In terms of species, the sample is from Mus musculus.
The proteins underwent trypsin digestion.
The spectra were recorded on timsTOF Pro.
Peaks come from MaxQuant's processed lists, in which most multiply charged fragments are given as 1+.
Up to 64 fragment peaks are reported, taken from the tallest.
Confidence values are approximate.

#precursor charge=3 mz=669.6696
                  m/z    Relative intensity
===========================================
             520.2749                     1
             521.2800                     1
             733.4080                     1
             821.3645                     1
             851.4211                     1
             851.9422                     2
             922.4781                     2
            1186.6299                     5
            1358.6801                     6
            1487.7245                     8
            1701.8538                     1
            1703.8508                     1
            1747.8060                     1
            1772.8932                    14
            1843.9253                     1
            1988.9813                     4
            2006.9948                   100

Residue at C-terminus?
Lysine, i.e. K.

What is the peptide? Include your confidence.
YAAK[+86.0368]EGDPDQLSKEELK
Chance of being right: 0.90

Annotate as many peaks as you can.
520.2749: b(4)
733.4080: y(6)
821.3645: b(7)
851.4211: y(14)++
922.4781: y(16)++
1186.6299: y(10)
1358.6801: y(12)
1487.7245: y(13)
1701.8538: y(14)
1747.8060: b(15)
1772.8932: y(15)
1843.9253: y(16)
2006.9948: p

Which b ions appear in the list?
b4, b7 and b15.

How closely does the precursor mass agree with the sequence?
The m/z calculates to 669.6687, so the error is +1.3 ppm.